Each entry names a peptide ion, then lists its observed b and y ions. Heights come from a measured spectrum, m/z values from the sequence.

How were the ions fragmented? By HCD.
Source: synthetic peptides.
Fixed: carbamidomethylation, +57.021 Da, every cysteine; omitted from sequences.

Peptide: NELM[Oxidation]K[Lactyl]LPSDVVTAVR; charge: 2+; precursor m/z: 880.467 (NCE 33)
175.119 11 y1
244.093 10 b2
274.187 1 y2
345.224 1 y3
357.177 11 b3
446.272 3 y4
504.212 8 b4
545.341 3 y5
644.409 7 y6
704.328 7 b5
759.436 1 y7
817.412 2 b6
846.468 2 y8
943.521 100 y9
1056.605 23 y10
1256.721 16 y11
1314.661 1 b11
1403.756 4 y12

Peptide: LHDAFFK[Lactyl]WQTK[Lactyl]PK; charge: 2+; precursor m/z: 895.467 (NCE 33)
147.113 13 y1
244.166 69 y2
251.150 100 b2
366.177 45 b3
366.179 45 b6++
430.237 5 y6++
437.214 20 b4
444.282 16 y3
545.329 14 y4
584.283 10 b5
673.388 10 y5
731.351 10 b6
859.467 15 y6
931.467 13 b7
1059.583 8 y7
1117.547 7 b8
1206.652 13 y8
1539.784 6 y11

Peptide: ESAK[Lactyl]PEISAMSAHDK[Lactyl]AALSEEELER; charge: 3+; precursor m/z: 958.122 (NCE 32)
175.119 16 y1
217.082 9 b2
288.119 14 b3
304.162 1 y2
338.169 2 y5++
417.246 12 y3
446.206 4 y7++
488.235 22 b4
502.748 1 y8++
546.288 2 y4
675.331 5 y5
799.886 6 y13++
804.373 12 y6
878.921 2 y15++
891.405 13 y7
914.447 4 b8
944.441 2 y16++
1004.490 3 y8
1023.476 26 y18++
1075.527 17 y9
1080.018 5 y19++
1144.539 10 y20++
1146.564 17 y10
1193.066 100 y21++
1285.102 4 b23++
1293.124 3 y22++
1346.680 1 y11
1461.707 13 y12
1526.679 1 b14
1598.766 6 y13
1669.803 1 y14
1756.835 11 y15
1887.875 2 y16

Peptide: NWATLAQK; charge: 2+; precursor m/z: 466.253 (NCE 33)
147.113 24 y1
230.150 1 y4++
275.171 25 y2
301.130 18 b2
346.208 41 y3
372.167 11 b3
459.293 23 y4
560.340 47 y5
631.377 100 y6
817.457 4 y7

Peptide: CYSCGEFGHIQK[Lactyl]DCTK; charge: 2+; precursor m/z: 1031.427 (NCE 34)
147.113 60 y1
248.160 58 y2
1158.557 100 y9
1491.690 20 y12

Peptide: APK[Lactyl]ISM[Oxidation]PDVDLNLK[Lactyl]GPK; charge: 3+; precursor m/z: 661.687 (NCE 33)
147.113 22 y1
169.097 9 b2
244.166 100 y2
301.187 9 y3
614.387 4 y5
716.365 6 b6
1170.636 4 y10
1414.725 6 y12

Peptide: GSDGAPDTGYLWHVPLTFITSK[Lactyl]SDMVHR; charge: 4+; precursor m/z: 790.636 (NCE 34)
145.061 17 b2
175.119 37 y1
260.088 18 b3
312.178 17 y2
317.109 10 b4
388.146 23 b5
411.246 9 y3
472.735 8 y7++
516.251 8 y8++
542.287 25 y4
566.774 10 y9++
623.316 4 y10++
657.314 17 y5
696.851 3 y11++
744.346 57 y6
747.375 4 y12++
820.423 3 y20+++
852.443 11 y14++
944.462 32 y7
1014.497 3 b19++
1031.494 65 y8
1063.546 3 y17++
1132.542 100 y9
1245.626 22 y10
1280.655 5 y21++
1392.694 13 y11
1493.742 10 y12
1703.879 31 y14
1802.947 2 y15

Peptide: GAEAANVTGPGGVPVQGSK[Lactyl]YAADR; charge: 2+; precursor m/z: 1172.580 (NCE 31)
175.119 3 y1
258.108 6 b3
290.146 6 y2
329.146 8 b4
361.183 4 y3
400.183 10 b5
432.220 12 y4
514.226 7 b6
595.283 12 y5
613.294 7 b7
714.342 15 b8
771.363 6 b9
787.402 5 y15++
795.400 7 y6
815.913 5 y16++
866.437 2 y17++
868.416 2 b10
939.453 2 y8
1008.511 9 y20++
1067.512 3 y9
1081.527 13 b13
1108.551 7 y22++
1263.633 100 y11
1476.744 1 y14
1573.797 17 y15
1630.818 5 y16
1731.866 10 y17
1830.934 13 y18

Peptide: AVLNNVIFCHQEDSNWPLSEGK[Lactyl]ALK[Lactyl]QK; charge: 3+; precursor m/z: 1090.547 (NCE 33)
147.113 27 y1
171.113 33 b2
475.287 58 y3
512.283 11 b5
588.372 28 y4
611.351 15 b6
659.409 45 y5
671.882 21 y11++
859.525 16 y6
916.546 39 y7
1045.589 21 y8
1132.621 52 y9
1245.705 12 y10
1342.758 100 y11

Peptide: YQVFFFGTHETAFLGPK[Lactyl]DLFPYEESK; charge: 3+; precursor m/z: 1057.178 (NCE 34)
147.113 10 y1
182.097 4 y3++
234.145 12 y2
292.129 65 b2
363.187 10 y3
391.198 18 b3
492.230 15 y4
655.293 10 y5
712.851 6 y11++
752.346 100 y6
899.415 25 y7
1012.499 13 y8
1090.531 7 y18++
1127.526 23 y9
1127.531 23 b9
1256.573 6 b10
1327.642 9 y10
1424.694 4 y11
1428.658 10 b12
1468.695 4 b24++
1481.716 15 y12
1575.727 11 b13
1688.811 5 b14

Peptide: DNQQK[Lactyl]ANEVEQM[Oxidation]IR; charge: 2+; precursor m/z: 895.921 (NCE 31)
175.119 100 y1
230.077 20 b2
288.203 34 y2
358.136 58 b3
435.238 21 y3
486.194 42 b4
563.297 34 y4
614.776 8 b10++
653.327 15 y10++
686.310 31 b5
692.340 5 y5
791.408 44 y6
920.451 39 y7
1000.433 4 b8
1034.494 43 y8
1105.531 26 y9
1305.647 4 y10
1433.705 4 y11

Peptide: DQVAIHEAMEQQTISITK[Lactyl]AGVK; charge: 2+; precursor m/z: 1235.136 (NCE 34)
147.113 37 y1
244.093 100 b2
303.203 27 y3
343.161 92 b3
374.240 69 y4
414.198 86 b4
527.282 19 b5
574.356 25 y5
664.341 33 b6
675.404 59 y6
793.384 32 b7
864.421 33 b8
875.520 45 y8
995.461 22 b9

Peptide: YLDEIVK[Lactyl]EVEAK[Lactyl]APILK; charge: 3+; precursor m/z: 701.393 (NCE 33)
147.113 28 y1
260.197 35 y2
277.155 18 b2
373.281 6 y3
392.182 17 b3
406.766 5 y7++
467.250 5 b7++
470.334 100 y4
521.224 30 b4
541.371 72 y5
634.308 21 b5
733.377 18 b6
741.487 37 y6
812.524 59 y7
933.493 13 b7
941.567 74 y8
1040.635 24 y9
1062.535 13 b8
1169.678 19 y10

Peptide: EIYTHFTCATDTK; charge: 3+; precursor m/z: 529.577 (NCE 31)
147.113 100 y1
232.621 1 y4++
243.134 5 b2
248.160 64 y2
268.140 4 y5++
363.187 6 y3
396.190 1 b6++
398.679 1 y7++
464.235 13 y4
472.213 5 y8++
535.272 25 y5
540.743 20 y9++
591.266 20 y10++
672.798 30 y11++
695.303 19 y6
729.340 2 y12++
796.351 24 y7
892.420 2 b7
943.419 37 y8
1080.478 4 y9
1123.488 1 b9